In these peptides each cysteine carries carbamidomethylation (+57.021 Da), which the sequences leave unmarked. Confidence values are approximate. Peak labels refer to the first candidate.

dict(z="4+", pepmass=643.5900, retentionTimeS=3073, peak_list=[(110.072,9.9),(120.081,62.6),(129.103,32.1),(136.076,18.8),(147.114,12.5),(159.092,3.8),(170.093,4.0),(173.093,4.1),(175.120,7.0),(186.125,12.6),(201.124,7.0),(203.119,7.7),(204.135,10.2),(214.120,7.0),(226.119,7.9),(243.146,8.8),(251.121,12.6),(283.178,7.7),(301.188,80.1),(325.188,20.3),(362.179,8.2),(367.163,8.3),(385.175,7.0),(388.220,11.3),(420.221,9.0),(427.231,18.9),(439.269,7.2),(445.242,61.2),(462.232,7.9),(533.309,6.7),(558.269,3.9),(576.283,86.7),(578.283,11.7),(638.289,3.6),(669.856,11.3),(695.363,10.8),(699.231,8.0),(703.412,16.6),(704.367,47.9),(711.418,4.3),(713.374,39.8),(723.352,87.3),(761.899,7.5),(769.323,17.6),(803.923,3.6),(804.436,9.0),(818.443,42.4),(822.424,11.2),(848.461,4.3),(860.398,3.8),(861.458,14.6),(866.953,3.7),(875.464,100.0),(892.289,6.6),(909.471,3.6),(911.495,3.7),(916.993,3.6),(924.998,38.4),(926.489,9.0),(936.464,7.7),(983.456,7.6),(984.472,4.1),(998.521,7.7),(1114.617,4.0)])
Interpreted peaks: y1 +K (147.114), y2 +G (204.135), y3 +P (301.188), y4 +S (388.220), y5 +G (445.242), y6 +M (576.283), y7 +F (723.352), y7^2 (362.179), y8 +V (822.424), y9 +N (936.464), b2 +KN (243.146), b4 +PV (439.269), b11 (1114.617), b13^2 +HS (669.856), b14^2 +S (713.374), b15^2 +P (761.899), b16^2 +L (818.443), b17^2 +N (875.464), b18^2 +V (924.998), y1-H2O (129.103), y2-H2O (186.125), y3-H2O (283.178), y5-H2O (427.231), y5-H2O^2 (214.120), y6-H2O (558.269), b2-NH3 (226.119), b14-H2O^2 (704.367), b17-NH3^2 (866.953), internal VT (201.124), internal PLN (325.188), imm. H (110.072), imm. F (120.081)
Best match: KNPVTSSTSVLHSSPLNVFMGSPGK (high, 99%)
Modifications: none
Formula: C112H183N31O36S
Monoisotopic mass: 2570.3163 Da
Error: +5.7 ppm
Bonds covered: 15 of 24
Protein match: Protein NEDD1 (NEDD1, Q8NHV4)
Residues: 447-471
Organism: Homo sapiens
Neutral mass: 2570.331 Da
Stretches of unproven order: K1-N2, P3-V4, T5-L11, H12-S13

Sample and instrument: The sample material stems from Homo sapiens. Protease for the digest: trypsin. These are HCD spectra.